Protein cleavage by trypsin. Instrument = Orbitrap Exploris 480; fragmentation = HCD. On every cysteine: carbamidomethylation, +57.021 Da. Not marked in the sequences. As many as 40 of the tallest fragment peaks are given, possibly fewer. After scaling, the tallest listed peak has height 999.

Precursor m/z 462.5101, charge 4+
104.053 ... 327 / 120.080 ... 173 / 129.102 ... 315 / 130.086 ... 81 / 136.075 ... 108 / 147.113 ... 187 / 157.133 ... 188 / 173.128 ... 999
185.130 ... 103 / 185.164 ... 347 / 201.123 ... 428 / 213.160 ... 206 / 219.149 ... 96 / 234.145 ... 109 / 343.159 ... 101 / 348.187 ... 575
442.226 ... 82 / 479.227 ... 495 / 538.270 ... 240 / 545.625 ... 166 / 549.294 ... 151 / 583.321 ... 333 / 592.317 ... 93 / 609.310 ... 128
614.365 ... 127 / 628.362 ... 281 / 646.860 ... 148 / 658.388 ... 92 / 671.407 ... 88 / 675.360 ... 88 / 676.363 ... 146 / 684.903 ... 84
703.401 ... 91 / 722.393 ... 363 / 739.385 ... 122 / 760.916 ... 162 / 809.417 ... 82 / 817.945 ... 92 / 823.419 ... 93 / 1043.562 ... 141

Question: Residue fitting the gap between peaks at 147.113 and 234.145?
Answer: A residue mass of 87.032, that of serine (S), matches the observed gap of 87.032.

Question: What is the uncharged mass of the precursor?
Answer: The expression (m/z − 1.00728) × 4 evaluates to 1846.011 Da.

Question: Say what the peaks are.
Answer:
* 147.113 = y1 +K
* 234.145 = y2 +S
* 348.187 = y4 +GG
* 479.227 = y5 +M
* 592.317 = y6 +I
* 646.860 = y12^2
* 703.401 = y13^2 +I
* 760.916 = y14^2 +D
* 817.945 = y15^2 +N
* 545.625 = y15^3
* 583.321 = y16^3 +L
* 213.160 = b2 +VL
* 442.226 = b4 +ND
* 628.362 = b11^2
* 684.903 = b12^2 +I
* 129.102 = y1-H2O
* 130.086 = y1-NH3
* 809.417 = y15-NH3^2
* 185.164 = a2
* 157.133 = internal-AI-CO
* 185.130 = internal-AI
* 343.159 = internal-LND
* 104.053 = immonium M
* 120.080 = immonium F

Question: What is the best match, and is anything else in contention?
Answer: VLNDIKRPFTAIMGGSK [99%]

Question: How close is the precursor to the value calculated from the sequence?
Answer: The error is -1.2 ppm, given a calculated m/z of 462.5106.

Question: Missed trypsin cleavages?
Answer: Cleavage did not occur after K6; the total is 1.